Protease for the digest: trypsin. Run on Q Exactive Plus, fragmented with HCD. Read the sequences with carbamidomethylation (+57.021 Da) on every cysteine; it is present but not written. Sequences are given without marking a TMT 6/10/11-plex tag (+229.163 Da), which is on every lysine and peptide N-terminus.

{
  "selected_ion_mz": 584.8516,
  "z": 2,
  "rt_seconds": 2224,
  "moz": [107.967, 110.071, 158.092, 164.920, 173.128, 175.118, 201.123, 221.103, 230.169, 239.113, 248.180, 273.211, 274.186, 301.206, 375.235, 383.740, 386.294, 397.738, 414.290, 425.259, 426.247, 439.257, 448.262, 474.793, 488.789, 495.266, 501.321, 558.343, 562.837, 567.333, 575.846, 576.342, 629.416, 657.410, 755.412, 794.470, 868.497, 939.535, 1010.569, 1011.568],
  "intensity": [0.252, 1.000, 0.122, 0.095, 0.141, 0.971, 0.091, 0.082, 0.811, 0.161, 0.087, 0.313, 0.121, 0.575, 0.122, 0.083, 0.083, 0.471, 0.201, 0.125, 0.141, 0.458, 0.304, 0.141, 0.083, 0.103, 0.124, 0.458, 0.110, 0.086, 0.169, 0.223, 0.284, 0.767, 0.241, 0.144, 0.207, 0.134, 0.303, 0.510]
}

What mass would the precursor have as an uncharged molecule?
A neutral mass of 1167.689 Da follows from (m/z − 1.00728) × 2.

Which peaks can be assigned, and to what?
110.07 immonium H; 158.09 y(1)-NH3; 173.13 int. IS-CO; 175.12 y(1); 201.12 int. IS; 221.10 int. HT-H2O; 230.17 whole tag; 239.11 int. HT; 273.21 a(1); 274.19 y(2); 301.21 b(1); 375.24 y(3); 386.29 a(2); 397.74 b(6)++; 414.29 b(2); 439.26 b(7)-H2O++; 448.26 b(7)++; 488.79 b(8)-H2O++; 495.27 y(4)-NH3; 501.32 b(3); 558.34 b(4); 575.85 parent-H2O++; 576.34 parent-NH3++; 629.42 a(5); 657.41 b(5); 755.41 y(7); 794.47 b(6); 868.50 y(8)

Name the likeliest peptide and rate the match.
AISGVHTVR (confidence 0.99)

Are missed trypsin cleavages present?
Missed sites: 0.

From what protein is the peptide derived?
Eukaryotic translation initiation factor 2 subunit 3, X-linked (Eif2s3x, Q9Z0N1), residues 60 to 68 (shared; other genes: 1).

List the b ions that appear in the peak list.
b1, b2, b3, b4, b5, b6 and b7.